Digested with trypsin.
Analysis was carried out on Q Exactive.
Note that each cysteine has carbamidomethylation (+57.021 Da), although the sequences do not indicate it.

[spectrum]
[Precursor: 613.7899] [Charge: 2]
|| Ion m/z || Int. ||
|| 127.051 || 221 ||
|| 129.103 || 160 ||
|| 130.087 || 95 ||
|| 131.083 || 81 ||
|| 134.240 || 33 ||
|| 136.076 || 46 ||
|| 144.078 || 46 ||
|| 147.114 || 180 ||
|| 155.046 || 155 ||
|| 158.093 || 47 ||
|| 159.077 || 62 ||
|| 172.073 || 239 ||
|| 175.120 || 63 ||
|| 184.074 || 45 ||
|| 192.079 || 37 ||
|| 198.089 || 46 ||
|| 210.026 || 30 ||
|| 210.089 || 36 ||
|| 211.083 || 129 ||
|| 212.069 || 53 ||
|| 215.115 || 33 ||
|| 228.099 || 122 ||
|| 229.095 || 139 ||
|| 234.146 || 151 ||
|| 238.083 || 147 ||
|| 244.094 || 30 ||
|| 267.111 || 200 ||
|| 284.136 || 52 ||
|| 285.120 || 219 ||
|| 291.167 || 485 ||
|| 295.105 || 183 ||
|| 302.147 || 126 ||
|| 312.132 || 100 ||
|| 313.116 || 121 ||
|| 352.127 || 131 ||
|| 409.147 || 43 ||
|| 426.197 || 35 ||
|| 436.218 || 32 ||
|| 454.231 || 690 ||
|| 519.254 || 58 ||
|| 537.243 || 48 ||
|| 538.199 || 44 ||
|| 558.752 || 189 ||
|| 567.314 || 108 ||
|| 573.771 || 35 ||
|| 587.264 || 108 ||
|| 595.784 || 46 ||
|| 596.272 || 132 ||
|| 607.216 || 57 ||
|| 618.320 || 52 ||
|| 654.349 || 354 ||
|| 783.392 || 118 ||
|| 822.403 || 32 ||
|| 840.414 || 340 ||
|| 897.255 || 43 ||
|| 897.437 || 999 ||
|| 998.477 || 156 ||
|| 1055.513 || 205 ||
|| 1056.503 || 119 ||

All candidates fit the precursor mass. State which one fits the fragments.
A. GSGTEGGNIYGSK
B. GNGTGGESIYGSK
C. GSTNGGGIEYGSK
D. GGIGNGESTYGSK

B
b and y ions matched in the spectrum: 5 for A, 13 for B, 4 for C and 4 for D.

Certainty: confident, 99%
Fragment matches:
y9 897.437
y4 454.231
y3 291.167
y6 654.349
y8 840.414
b2 172.073
y11 1055.513
y1 147.114
y1-H2O 129.103
y10 998.477
b2-NH3 155.046
y2 234.146
b3 229.095
b3-H2O 211.083
b4-NH3 313.116
y7 783.392
y5 567.314
b4-H2O 312.132
y1-NH3 130.087
internal GT-CO 131.083
internal GT 159.077
y11-H2O 2+ 519.254
b3-NH3 212.069
a2 144.078
Y immonium 136.076
y4-H2O 436.218
y8-H2O 822.403
internal GGE 244.094